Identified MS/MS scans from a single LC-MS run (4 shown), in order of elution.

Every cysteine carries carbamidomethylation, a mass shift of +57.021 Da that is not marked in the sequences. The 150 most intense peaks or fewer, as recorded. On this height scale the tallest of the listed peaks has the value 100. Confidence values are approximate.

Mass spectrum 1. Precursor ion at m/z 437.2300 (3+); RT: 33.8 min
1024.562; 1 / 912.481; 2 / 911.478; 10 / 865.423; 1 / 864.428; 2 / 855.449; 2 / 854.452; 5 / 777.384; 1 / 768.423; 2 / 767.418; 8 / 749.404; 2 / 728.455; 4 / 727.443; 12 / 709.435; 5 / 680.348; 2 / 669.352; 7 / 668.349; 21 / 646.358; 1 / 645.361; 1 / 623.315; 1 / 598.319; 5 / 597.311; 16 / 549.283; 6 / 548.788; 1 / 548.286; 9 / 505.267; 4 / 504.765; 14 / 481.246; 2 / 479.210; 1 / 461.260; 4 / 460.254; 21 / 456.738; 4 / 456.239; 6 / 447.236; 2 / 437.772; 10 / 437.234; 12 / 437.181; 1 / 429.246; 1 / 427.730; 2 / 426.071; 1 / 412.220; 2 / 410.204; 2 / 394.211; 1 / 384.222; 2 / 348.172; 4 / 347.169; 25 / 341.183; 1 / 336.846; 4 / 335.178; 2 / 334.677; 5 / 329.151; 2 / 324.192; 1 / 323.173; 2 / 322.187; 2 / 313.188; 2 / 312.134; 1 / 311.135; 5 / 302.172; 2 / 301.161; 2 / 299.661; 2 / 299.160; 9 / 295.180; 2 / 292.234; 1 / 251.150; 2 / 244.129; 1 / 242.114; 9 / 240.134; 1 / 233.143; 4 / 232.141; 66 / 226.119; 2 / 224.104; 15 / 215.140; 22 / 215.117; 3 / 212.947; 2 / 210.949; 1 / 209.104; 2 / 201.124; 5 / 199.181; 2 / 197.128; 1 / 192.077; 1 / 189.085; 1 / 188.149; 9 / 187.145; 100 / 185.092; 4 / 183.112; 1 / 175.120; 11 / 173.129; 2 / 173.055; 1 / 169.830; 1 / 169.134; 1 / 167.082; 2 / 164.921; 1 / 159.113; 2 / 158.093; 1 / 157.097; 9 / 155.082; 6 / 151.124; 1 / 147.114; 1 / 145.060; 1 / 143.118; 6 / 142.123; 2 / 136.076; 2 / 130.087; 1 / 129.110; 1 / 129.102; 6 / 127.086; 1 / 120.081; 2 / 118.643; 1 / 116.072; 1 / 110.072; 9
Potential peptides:
1) TLSPGSVAHLDGR - good, 90%
Source protein: Pro-interleukin-16 (IL16, Q14005)
Location: 386-398
Fragment matches: immonium H (110.072); int PG-CO (127.086); int GS (145.060); int PG (155.082); int SP-CO (157.097); y_1-NH3 (158.093); int SP-H2O (167.082); int DG (173.055); int LS-CO (173.129); y_1 (175.120); int LS-H2O (183.112); int SP (185.092); a_2 (187.145); a_2 M+1 (188.149); b_2-H2O (197.128); int LS (201.124); int AH (209.104); y_2-NH3 (215.117); b_2 (215.140); int SPG-H2O (224.104); int GSV-H2O (226.119); y_2 (232.141); y_2 M+1 (233.143); int SPG (242.114); int GSV (244.129); int HL (251.150); y_5++ (299.160); y_5++ M+1 (299.661); b_3 (302.172); int AHL (322.187); y_6++ (334.677); y_6++ M+1 (335.178); y_10+++ (336.846); int PGSV (341.183); y_3 (347.169); y_3 M+1 (348.172); int PGSVA (412.220); y_8++ (427.730); p+++ (437.234); y_9-H2O++ (447.236); y_4 (460.254); y_4 M+1 (461.260); y_10++ (504.765); y_10++ M+1 (505.267); y_11++ (548.286); y_11++ M+1 (548.788); int PGSVAH (549.283); y_5 (597.311); y_5 M+1 (598.319); y_6 (668.349); y_6 M+1 (669.352); y_7-H2O (749.404); y_7 (767.418); y_7 M+1 (768.423); y_8 (854.452); y_8 M+1 (855.449); y_9 (911.478); y_9 M+1 (912.481)

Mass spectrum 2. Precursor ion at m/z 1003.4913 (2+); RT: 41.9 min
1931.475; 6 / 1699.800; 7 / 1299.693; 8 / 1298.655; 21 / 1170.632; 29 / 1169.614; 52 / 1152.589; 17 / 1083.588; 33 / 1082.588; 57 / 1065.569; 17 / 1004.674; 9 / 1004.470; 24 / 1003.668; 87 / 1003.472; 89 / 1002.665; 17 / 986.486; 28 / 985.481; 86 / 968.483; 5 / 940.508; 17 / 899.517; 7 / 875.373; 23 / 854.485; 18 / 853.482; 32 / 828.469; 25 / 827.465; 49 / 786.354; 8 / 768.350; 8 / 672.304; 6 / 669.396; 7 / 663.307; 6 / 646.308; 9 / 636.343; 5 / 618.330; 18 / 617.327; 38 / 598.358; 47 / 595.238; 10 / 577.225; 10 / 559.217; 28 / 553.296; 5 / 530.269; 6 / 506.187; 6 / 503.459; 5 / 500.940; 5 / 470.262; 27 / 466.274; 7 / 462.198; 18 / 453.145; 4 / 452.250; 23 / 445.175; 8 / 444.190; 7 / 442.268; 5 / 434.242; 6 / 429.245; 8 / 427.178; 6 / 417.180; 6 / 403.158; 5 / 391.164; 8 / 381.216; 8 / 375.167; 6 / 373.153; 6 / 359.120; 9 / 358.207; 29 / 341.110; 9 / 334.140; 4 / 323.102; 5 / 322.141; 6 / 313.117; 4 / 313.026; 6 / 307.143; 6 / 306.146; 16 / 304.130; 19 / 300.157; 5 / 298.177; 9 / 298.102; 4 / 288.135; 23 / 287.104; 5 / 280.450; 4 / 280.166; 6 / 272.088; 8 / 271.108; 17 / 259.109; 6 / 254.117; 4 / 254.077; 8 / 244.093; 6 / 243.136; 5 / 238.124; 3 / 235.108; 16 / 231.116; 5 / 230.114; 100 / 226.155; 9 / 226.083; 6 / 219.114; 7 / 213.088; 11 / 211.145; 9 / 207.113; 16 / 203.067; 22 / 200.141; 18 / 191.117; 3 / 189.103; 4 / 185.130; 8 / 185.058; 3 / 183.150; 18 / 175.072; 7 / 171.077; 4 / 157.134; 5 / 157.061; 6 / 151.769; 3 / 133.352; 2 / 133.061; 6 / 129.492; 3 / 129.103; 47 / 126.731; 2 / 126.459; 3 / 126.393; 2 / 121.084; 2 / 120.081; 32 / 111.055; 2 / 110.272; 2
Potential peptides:
1) DSSSFALESPSAPISTAKPN - firm, 99%
Source protein: Pro-interleukin-16 (IL16, Q14005)
Location: 330-349
Fragment matches: immonium F (120.081); immonium F M+1 (121.084); y_1 (133.061); a_2 (175.072); b_2-H2O (185.058); b_2 (203.067); y_2-NH3 (213.088); y_2 (230.114); y_2 M+1 (231.116); b_3-H2O (272.088); int PIS-H2O (280.166); int SFA-H2O (288.135); int PIS (298.177); int SSF-H2O (304.130); int SFA (306.146); int SSF (322.141); y_3 (358.207); b_4-H2O (359.120); y_4 (429.245); int PISTA (470.262); b_5-H2O (506.187); int PSAPIS (553.296); b_6-H2O (577.225); b_6 (595.238); int PISTAK (598.358); y_6 (617.327); y_6 M+1 (618.330); y_8 (827.465); y_8 M+1 (828.469); y_11-NH3 (1065.569); y_11 (1082.588); y_11 M+1 (1083.588); y_12-NH3 (1152.589); y_12 (1169.614); y_13 (1298.655)

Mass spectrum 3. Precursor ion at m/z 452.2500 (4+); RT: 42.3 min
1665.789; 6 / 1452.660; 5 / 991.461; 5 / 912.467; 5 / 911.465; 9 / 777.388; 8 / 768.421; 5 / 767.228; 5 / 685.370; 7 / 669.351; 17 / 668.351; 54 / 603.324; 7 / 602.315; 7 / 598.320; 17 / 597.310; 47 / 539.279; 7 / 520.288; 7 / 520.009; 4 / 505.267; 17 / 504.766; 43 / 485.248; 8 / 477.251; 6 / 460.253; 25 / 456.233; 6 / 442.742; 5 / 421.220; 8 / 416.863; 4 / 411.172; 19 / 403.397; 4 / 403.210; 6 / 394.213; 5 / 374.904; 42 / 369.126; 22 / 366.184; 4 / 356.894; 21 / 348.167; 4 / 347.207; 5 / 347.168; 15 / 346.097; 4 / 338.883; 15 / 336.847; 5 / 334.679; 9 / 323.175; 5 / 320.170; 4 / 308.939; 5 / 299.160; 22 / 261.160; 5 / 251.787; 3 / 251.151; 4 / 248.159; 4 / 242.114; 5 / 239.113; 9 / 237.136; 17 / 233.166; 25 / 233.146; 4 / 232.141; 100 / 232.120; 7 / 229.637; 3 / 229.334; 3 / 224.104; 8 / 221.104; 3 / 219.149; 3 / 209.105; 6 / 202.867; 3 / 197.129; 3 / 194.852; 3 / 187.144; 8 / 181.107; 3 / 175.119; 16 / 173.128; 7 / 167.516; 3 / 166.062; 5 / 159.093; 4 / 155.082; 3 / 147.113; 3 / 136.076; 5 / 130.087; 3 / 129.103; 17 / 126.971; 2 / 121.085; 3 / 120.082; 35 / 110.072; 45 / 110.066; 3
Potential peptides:
1) IFVHTLSPGSVAHLDGR - firm, 99%
Source protein: Pro-interleukin-16 (IL16, Q14005)
Location: 382-398
Fragment matches: immonium H (110.072); immonium F (120.082); immonium F M+1 (121.085); int PG (155.082); y_1 (175.119); int AH-CO (181.107); int AH (209.105); int HT-H2O (221.104); int SPG-H2O (224.104); y_2 (232.141); y_2 M+1 (233.146); a_2 (233.166); int VH (237.136); int HT (239.113); int SPG (242.114); int HL (251.151); b_2 (261.160); y_5++ (299.160); y_6++ (334.679); y_10+++ (336.847); y_3 (347.168); b_6-H2O++ (347.207); y_9++ (456.233); y_4 (460.253); int FVHT (485.248); y_10++ (504.766); y_10++ M+1 (505.267); b_10++ (520.288); y_11-H2O++ (539.279); y_5 (597.310); y_6 (668.351); y_6 M+1 (669.351); y_9 (911.465); y_9 M+1 (912.467)

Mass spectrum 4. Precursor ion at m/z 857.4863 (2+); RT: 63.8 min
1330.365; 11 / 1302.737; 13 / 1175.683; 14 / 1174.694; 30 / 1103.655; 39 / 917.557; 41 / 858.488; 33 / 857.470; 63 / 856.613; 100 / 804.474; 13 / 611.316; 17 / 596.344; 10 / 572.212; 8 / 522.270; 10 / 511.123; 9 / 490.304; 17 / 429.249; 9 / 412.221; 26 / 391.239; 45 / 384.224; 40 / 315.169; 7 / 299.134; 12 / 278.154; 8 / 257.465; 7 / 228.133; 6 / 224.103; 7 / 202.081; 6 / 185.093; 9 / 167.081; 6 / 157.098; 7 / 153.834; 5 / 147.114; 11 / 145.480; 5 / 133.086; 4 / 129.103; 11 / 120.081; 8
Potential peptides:
1) PSGGLQASVISNIVLMK - firm, 99%
Source protein: Pro-interleukin-16 (IL16, Q14005)
Location: 205-221
Fragment matches: y_1-H2O (129.103); y_1 (147.114); a_2 (157.098); b_2-H2O (167.081); b_2 (185.093); int SN (202.081); b_3-H2O (224.103); y_2 (278.154); b_4 (299.134); int ISN (315.169); a_5 (384.224); y_3 (391.239); b_5 (412.221); y_4 (490.304); b_6-H2O (522.270); b_7 (611.316); y_7 (804.474); y_8 (917.557); y_10 (1103.655); y_11 (1174.694); y_12 (1302.737)

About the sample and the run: The biological source of the sample is Homo sapiens. Fragmented by HCD.